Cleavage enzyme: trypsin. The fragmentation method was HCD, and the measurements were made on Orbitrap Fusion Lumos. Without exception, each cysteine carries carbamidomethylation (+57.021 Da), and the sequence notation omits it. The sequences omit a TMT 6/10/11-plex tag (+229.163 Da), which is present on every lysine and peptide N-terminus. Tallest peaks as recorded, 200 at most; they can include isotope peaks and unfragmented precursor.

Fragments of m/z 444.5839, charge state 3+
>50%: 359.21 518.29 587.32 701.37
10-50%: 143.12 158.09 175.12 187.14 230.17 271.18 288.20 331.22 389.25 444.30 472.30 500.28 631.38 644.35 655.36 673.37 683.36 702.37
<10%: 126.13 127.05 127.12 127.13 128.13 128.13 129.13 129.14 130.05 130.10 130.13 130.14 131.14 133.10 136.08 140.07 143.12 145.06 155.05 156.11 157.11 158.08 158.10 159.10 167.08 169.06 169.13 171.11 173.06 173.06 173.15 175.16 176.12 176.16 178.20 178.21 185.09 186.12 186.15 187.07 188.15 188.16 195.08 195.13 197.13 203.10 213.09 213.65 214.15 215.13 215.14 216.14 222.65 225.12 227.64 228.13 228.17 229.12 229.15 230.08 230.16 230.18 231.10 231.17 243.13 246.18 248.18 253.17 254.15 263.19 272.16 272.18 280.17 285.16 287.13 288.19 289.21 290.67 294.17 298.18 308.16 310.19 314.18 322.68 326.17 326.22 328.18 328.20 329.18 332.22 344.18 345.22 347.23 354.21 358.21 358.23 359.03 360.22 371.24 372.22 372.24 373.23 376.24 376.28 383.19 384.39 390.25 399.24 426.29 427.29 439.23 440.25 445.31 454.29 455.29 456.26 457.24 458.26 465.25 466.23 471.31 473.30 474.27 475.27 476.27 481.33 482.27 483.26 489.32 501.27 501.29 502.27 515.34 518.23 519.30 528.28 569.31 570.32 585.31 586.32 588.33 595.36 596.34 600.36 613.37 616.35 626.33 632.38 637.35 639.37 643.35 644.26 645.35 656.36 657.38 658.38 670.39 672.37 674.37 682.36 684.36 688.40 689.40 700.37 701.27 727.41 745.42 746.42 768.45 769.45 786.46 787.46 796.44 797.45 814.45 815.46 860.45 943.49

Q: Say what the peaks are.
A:
- y1, 175.12
- y2, 288.20
- y3, 389.25
- y3++, 195.13
- y4, 518.29
- y5, 631.38
- y6, 688.40
- y7, 745.42
- y8, 860.45
- b1, 359.21
- b2, 472.30
- b3, 587.32
- b4, 644.35
- b5, 701.37
- b6, 814.45
- b7, 943.49
- y1-H2O, 157.11
- y1-NH3, 158.09
- y2-NH3, 271.18
- y3-H2O, 371.24
- y3-NH3, 372.22
- y3-H2O++, 186.12
- y4-H2O, 500.28
- y4-NH3, 501.27
- y5-H2O, 613.37
- y6-H2O, 670.39
- y7-H2O, 727.41
- b2-H2O, 454.29
- b3-H2O, 569.31
- b4-H2O, 626.33
- b5-H2O, 683.36
- b6-H2O, 796.44
- a1, 331.22
- a4, 616.35
- a5, 673.37
- a6, 786.46
- int. GL-CO, 143.12
- int. DG-CO, 145.06
- int. GL, 171.11
- int. DG, 173.06
- int. TL-CO, 187.14
- int. TL-H2O, 197.13
- int. ET-CO, 203.10
- int. ET-H2O, 213.09
- int. TL, 215.14
- int. LE-H2O, 225.12
- int. GGL, 228.13
- int. ID, 229.12
- int. DGG, 230.08
- int. ET, 231.10
- int. LE, 243.13
- int. LET-H2O, 326.17
- int. LET, 344.18
- intact tag, 230.17
- reporter ion, 126.13
- reporter ion, 127.12
- reporter ion, 127.13
- reporter ion, 128.13
- reporter ion, 128.13
- reporter ion, 129.13
- reporter ion, 129.14
- reporter ion, 130.13
- reporter ion, 130.14
- reporter ion, 131.14
- y1-NH3 isotope, 159.10
- y1 isotope, 176.12
- int. TL-CO isotope, 188.15
- int. TL isotope, 216.14
- intact tag isotope, 231.17
- y2-NH3 isotope, 272.18
- y2 isotope, 289.21
- a1 isotope, 332.22
- b1 isotope, 360.22
- y3-H2O isotope, 372.24
- y3-NH3 isotope, 373.23
- y3 isotope, 390.25
- b2-H2O isotope, 455.29
- b2 isotope, 473.30
- y4-H2O isotope, 501.29
- y4-NH3 isotope, 502.27
- y4 isotope, 519.30
- b3-H2O isotope, 570.32
- b3 isotope, 588.33
- y5 isotope, 632.38
- b4 isotope, 645.35
- a5 isotope, 674.37
- b5-H2O isotope, 684.36
- y6 isotope, 689.40
- b5 isotope, 702.37
- y7 isotope, 746.42
- a6 isotope, 787.46
- b6-H2O isotope, 797.45
- b6 isotope, 815.46

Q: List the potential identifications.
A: EIDGGLETLR, secure

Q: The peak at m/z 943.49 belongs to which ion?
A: m/z 943.49: b7, the first 7 residues (EIDGGLE), charge 1+.

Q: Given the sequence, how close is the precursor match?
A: Computed m/z 444.5838, giving +0.3 ppm error.

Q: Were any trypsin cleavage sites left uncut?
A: Zero.